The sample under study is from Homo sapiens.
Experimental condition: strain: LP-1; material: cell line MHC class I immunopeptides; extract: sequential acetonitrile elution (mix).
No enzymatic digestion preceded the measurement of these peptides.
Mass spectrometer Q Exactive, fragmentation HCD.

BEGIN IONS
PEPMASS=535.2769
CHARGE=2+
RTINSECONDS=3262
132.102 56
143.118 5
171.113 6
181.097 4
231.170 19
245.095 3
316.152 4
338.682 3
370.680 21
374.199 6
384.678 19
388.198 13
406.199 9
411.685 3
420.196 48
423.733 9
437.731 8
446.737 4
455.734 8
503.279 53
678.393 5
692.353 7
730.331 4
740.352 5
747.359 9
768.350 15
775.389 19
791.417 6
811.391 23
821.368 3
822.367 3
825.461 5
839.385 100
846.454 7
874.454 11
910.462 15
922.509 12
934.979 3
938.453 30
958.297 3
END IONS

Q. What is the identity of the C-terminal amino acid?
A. The residue is leucine or isoleucine (L/I).

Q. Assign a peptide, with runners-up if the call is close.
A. {"M(ox)PFRGYAVL": "confident, 99%"}

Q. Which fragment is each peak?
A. 132.102 [y1]; 143.118 [int(AV-CO)]; 171.113 [int(AV)]; 181.097 [b2-CH4SO]; 231.170 [y2]; 245.095 [b2]; 384.678 [b6++]; 411.685 [b7-NH3++]; 420.196 [b7++]; 503.279 [parent-CH4SO++]; 678.393 [y6]; 692.353 [int(PFRGYA)]; 740.352 [a6]; 768.350 [b6]; 775.389 [b7-CH4SO]; 811.391 [a7]; 821.368 [b7-H2O]; 822.367 [b7-NH3]; 825.461 [y7]; 839.385 [b7]; 874.454 [b8-CH4SO]; 910.462 [a8]; 922.509 [y8]; 938.453 [b8]

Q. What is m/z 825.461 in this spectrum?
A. The peak at m/z 825.461 is the ion y7, which here means the last 7 residues (FRGYAVL), charge 1+.

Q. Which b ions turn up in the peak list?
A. b2, b6, b7 and b8.

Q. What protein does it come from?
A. Fatty acid synthase (FASN, P49327), residues 465 to 473.

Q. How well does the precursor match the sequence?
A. Compared with the calculated m/z (535.2786), the error amounts to -3.2 ppm.